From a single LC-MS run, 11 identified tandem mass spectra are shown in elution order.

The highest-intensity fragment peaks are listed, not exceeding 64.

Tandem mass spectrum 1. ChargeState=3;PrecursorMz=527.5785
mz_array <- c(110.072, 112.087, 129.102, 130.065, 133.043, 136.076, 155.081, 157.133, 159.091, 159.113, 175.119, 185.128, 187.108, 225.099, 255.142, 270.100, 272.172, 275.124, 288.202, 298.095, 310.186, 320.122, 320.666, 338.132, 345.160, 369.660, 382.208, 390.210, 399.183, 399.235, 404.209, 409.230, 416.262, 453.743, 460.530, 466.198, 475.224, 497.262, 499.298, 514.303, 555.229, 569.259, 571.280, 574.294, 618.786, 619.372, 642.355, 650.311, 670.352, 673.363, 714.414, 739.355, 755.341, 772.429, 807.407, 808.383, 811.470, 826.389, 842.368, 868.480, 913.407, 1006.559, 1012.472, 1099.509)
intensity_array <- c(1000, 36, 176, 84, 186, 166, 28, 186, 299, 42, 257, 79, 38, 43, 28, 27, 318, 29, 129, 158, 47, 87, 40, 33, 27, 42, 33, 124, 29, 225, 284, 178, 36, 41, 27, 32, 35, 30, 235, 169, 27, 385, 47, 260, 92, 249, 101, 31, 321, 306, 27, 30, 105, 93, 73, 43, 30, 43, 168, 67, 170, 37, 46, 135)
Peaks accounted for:
immonium H	110.072
immonium R-NH3	112.087
immonium C(cam)	133.043
a2	157.133
immonium W	159.091
int SV-CO	159.113
y1	175.119
b2	185.128
int SV	187.108
int HS	225.099
y2-NH3	255.142
int C[+57.0215]H-CO	270.100
y2	272.172
int C[+57.0215]H	298.095
b3	345.160
y5-NH3²⁺	369.660
y3	409.230
y10²⁺	618.786
b6-H2O	650.311
b7	739.355
y5	755.341
b8-H2O	808.383
b8	826.389
y6	842.368
y7	913.407
b9	1012.472
y9	1099.509
Sequences that fit: {"LAC[+57.0215]HSVASWC[+57.0215]HPR": "confident"}

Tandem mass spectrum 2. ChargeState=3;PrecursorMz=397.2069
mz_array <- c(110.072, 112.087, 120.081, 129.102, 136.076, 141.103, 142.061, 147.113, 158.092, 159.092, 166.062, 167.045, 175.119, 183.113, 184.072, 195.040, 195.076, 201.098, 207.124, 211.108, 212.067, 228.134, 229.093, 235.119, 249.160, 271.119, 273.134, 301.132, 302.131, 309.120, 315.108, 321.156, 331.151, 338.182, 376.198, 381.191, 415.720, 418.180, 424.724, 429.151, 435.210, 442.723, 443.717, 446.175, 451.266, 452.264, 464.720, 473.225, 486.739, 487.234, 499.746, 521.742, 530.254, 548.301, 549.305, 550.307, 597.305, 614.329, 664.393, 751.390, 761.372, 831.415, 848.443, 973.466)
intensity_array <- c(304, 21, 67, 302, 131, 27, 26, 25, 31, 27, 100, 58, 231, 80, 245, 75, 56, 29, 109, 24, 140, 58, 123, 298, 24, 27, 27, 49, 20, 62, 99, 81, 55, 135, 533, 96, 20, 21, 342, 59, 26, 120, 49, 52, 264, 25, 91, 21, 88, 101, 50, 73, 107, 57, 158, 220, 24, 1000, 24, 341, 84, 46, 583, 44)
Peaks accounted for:
immonium H	110.072
immonium R-NH3	112.087
immonium Y	136.076
y1-NH3	158.092
y1	175.119
int NN-CO	201.098
int PH-CO	207.124
b2-NH3	211.108
b2	228.134
int NN	229.093
int PH	235.119
int HY-CO	273.134
int HY	301.132
y2-NH3	321.156
y2	338.182
y5²⁺	376.198
y6²⁺	424.724
y3	451.266
y8-NH3²⁺	530.254
y4-NH3	597.305
y4	614.329
y5	751.390
y6-NH3	831.415
y6	848.443
Sequences that fit: {"INNPHYLYR": "confident"}

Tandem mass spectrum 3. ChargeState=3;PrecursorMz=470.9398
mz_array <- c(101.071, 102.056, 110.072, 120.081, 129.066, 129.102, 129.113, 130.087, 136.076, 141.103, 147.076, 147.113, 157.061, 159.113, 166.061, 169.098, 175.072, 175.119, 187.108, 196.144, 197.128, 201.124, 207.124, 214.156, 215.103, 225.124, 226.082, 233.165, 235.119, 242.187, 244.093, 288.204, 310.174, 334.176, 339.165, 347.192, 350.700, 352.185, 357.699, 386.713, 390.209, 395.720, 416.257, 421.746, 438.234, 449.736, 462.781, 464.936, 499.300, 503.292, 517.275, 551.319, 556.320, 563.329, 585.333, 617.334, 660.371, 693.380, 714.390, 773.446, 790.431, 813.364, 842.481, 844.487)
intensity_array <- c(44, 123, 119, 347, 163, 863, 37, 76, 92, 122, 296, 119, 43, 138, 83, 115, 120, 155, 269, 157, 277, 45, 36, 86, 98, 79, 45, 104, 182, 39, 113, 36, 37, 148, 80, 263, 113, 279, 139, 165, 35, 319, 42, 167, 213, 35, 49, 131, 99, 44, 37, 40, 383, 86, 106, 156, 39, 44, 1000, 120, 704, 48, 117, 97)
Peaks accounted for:
a1	101.071
immonium R	129.113
y1	175.119
a2	214.156
b2-NH3	225.124
b3-H2O	339.165
y6²⁺	357.699
y3	390.209
y7²⁺	421.746
b4-H2O	438.234
p-H2O³⁺	464.936
y4	503.292
b5-H2O	551.319
y10²⁺	585.333
y5	617.334
y6	714.390
y7	842.481
Sequences that fit: {"QLDVIKPNLQSR": "confident"}

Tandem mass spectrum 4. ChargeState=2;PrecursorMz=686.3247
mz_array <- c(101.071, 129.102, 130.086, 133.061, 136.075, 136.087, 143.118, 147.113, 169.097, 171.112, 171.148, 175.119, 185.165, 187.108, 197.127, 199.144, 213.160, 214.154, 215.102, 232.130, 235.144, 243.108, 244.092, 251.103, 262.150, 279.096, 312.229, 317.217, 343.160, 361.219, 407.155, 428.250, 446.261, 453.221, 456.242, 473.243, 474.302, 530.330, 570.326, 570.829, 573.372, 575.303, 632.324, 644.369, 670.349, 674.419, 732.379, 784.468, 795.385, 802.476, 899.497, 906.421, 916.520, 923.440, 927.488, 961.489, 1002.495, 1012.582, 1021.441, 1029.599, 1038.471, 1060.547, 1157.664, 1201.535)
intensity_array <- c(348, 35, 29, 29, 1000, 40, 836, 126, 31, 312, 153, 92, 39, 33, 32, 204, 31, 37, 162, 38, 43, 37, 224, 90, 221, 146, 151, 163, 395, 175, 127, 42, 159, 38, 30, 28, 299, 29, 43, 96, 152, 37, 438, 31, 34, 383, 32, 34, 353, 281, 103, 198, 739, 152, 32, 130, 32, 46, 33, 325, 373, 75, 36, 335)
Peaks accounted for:
immonium Q	101.071
y1-H2O	129.102
y1-NH3	130.086
immonium Y	136.075
a2	143.118
y1	147.113
b2	171.112
int DQ	244.092
int YD-CO	251.103
int YD	279.096
y3	317.217
int YDQ	407.155
y4-H2O	428.250
y4	446.261
y8-H2O²⁺	453.221
y5	575.303
y6	632.324
y7	795.385
y8-NH3	906.421
y8	923.440
y9-NH3	1021.441
y9	1038.471
y10	1201.535
Sequences that fit: {"AVYDQYGEEGLK": "confident"}

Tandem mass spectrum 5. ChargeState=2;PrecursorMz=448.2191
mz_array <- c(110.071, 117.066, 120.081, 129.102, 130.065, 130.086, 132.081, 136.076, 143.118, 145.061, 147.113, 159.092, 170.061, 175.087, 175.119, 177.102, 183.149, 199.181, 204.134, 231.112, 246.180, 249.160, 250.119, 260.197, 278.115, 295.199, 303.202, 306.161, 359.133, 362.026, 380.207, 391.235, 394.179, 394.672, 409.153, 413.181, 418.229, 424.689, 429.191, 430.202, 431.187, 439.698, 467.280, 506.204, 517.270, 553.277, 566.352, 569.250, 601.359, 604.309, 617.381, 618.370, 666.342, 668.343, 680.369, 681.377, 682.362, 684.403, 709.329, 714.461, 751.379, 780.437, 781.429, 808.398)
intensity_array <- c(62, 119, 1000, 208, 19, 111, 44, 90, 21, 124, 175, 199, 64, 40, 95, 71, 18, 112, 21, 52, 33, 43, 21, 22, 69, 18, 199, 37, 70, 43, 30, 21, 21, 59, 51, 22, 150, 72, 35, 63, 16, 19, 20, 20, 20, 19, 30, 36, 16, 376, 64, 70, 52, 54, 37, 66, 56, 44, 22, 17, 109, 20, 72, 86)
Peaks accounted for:
a2	117.066
immonium F	120.081
y1-H2O	129.102
y1-NH3	130.086
b2	145.061
y1	147.113
immonium W	159.092
y2	246.180
y3	303.202
int WDG	359.133
y4	418.229
int GFWD	506.204
y5	604.309
y6	751.379
y7	808.398
Sequences that fit: {"SGFWDGVK": "confident"}

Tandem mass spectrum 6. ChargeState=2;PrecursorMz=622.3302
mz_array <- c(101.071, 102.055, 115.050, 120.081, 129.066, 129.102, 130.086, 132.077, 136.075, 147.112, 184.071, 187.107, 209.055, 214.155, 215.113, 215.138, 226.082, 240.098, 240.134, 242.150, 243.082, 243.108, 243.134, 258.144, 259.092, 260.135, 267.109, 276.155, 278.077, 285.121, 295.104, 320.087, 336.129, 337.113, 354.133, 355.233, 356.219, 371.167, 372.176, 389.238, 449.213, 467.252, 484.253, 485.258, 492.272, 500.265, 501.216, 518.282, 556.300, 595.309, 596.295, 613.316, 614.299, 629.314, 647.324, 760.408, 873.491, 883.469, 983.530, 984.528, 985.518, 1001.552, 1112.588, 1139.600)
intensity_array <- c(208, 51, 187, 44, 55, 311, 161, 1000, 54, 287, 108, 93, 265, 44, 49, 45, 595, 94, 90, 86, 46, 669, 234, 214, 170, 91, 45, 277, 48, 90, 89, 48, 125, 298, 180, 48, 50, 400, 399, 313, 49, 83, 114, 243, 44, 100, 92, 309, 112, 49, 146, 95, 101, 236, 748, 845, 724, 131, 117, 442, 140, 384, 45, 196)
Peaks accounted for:
immonium Q	101.071
immonium E	102.055
y1-H2O	129.102
y1-NH3	130.086
y1	147.112
int QL-CO	214.155
a2	215.113
int IE-CO	215.138
b2-NH3	226.082
int QL	242.150
b2	243.108
int IE	243.134
y2-H2O	258.144
int EE	259.092
y2	276.155
int QLI	355.233
int LIE	356.219
b3	371.167
int IEE	372.176
y3	389.238
b4	484.253
int LIEE	485.258
y8-H2O²⁺	492.272
int EELE	501.216
y4	518.282
y9-H2O²⁺	556.300
y5-H2O	629.314
y5	647.324
y6	760.408
y7	873.491
y8-H2O	983.530
y8-NH3	984.528
y8	1001.552
y9-NH3	1112.588
Sequences that fit: {"NQQLIEELEK": "confident"}

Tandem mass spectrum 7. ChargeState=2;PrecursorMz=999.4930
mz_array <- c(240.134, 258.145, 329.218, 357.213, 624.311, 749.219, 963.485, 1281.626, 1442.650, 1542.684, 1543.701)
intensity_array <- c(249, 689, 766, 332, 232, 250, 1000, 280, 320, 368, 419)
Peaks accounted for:
b3-H2O	240.134
b3	258.145
a4	329.218
b4	357.213
y5	624.311
y8	963.485
y11	1281.626
y13	1542.684
y13 M+1	1543.701
Sequences that fit: {"VTGVVTC[+57.0215]GNFPLESSFQR": "probable"}

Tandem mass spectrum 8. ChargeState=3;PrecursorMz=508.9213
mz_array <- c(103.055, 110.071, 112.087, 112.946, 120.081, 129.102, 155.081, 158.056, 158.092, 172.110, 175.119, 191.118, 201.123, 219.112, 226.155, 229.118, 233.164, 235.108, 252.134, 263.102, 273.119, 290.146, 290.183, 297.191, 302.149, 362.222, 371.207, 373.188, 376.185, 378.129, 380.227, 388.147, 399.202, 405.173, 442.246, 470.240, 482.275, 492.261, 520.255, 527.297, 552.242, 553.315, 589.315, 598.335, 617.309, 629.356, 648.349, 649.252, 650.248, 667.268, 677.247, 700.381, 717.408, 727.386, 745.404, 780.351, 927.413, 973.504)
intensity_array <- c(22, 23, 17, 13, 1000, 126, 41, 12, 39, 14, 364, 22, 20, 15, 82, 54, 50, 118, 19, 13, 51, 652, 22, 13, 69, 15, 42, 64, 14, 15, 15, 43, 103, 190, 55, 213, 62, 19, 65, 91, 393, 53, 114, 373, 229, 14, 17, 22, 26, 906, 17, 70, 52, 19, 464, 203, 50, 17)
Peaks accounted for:
immonium R-NH3	112.087
immonium F	120.081
int PG	155.081
y1-NH3	158.092
y1	175.119
int FA-CO	191.118
int ID-CO	201.123
int FA	219.112
b2	226.155
int ID	229.118
int DF-CO	235.108
int PPG	252.134
int DF	263.102
y2-NH3	273.119
y2	290.146
int PGF	302.149
b4-H2O	362.222
int PGFA	373.188
int FID	376.185
int DFD	378.129
b4	380.227
y3-NH3	388.147
int PPGF	399.202
y3	405.173
int PPGFA	470.240
int PGFAF	520.255
b5	527.297
y4	552.242
b6	598.335
int PPGFAF	617.309
y5-H2O	649.252
y5-NH3	650.248
y5	667.268
a7	717.408
b7-H2O	727.386
b7	745.404
y6	780.351
y7	927.413
Sequences that fit: {"KPPGFAFIDFDDR": "confident"}

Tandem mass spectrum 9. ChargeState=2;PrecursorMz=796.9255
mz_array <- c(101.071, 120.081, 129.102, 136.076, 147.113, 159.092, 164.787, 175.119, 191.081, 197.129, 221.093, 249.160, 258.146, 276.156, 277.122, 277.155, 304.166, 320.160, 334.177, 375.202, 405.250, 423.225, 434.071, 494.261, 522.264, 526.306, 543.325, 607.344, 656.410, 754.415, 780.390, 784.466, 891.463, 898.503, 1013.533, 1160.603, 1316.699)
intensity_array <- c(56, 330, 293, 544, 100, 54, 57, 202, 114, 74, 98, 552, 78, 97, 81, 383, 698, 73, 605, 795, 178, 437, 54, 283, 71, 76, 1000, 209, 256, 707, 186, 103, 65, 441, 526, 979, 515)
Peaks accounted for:
immonium Q	101.071
immonium F	120.081
immonium Y	136.076
y1	175.119
int YG	221.093
a2	249.160
b2	277.155
int GVF	304.166
int YGV	320.160
b3	334.177
y5-NH3	526.306
y5	543.325
y6	656.410
y7	784.466
y8	898.503
y9	1013.533
y10	1160.603
y12	1316.699
Sequences that fit: {"IYGVFDNQLPSALR": "confident"}

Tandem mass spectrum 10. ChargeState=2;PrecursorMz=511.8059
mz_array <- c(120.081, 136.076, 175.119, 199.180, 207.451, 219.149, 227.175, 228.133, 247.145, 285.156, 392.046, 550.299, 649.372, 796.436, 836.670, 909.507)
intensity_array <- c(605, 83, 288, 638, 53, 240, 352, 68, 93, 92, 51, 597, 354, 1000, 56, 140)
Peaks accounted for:
immonium F	120.081
y1	175.119
a2	199.180
int FV-CO	219.149
b2	227.175
int FV	247.145
y4	550.299
y5	649.372
y6	796.436
Sequences that fit: {"LLFVFVER": "confident"}

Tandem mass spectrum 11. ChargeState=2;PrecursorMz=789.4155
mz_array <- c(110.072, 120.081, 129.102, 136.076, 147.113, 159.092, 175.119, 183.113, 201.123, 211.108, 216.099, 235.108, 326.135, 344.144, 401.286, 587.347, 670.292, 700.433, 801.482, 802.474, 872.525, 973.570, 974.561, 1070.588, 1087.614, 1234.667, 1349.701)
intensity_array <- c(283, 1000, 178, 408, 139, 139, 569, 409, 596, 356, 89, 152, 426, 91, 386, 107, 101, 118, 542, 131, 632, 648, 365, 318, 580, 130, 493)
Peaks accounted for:
immonium F	120.081
y1	175.119
a2	201.123
b2-H2O	211.108
int NT	216.099
b3-H2O	326.135
b3	344.144
y3	401.286
y5	587.347
y6	700.433
y7	801.482
y8	872.525
y9	973.570
y10-NH3	1070.588
y10	1087.614
y11	1234.667
y12	1349.701
Sequences that fit: {"EVDFNTATLADILR": "confident"}

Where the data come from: Digested with trypsin. Acquisition was done on Q Exactive.